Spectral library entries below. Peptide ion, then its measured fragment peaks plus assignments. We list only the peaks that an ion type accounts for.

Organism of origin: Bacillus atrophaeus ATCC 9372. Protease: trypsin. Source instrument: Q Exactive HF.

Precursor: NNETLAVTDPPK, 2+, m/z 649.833
129.102[8] [y1-H2O];
130.086[3] [y1-NH3];
147.112[5] [y1];
173.128[5] [internal VT-CO];
201.122[4] [internal VT];
212.066[16] [b2-NH3];
215.138[4] [internal TL];
226.153[3] [y2-H2O];
229.092[21] [b2];
244.094[3] [internal NE];
244.164[10] [y2];
341.107[8] [b3-NH3];
341.217[100] [y3];
358.134[14] [b3];
441.173[5] [b4-H2O];
442.158[5] [b4-NH3];
456.248[4] [y4];
459.182[4] [b4];
555.240[3] [b5-NH3];
557.290[9] [y5];
656.356[11] [y6];
727.401[23] [y7];
840.483[17] [y8];
941.533[19] [y9];
1070.556[9] [y10]
Certainty: near certain, 99%

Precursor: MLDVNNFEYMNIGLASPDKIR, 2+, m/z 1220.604
175.118[33] [y1];
217.137[18] [a2];
245.130[10] [b2];
288.202[13] [y2];
360.158[44] [b3];
376.160[9] [internal NNF];
416.297[46] [y3];
431.230[9] [a4];
459.223[10] [b4];
628.377[48] [y5];
670.286[12] [b6-NH3];
715.408[60] [y6];
786.437[40] [y7];
899.534[20] [y8];
956.549[100] [y9];
991.489[12] [y17(2+)];
1069.627[26] [y10];
1166.647[8] [y11-NH3];
1183.674[52] [y11];
1212.079[25] [parent-NH3(2+)];
1314.720[51] [y12];
1477.784[63] [y13];
1589.793[10] [y14-NH3];
1606.832[53] [y14];
1753.876[28] [y15];
1867.917[18] [y16];
1981.941[25] [y17]
Certainty: near certain, 99%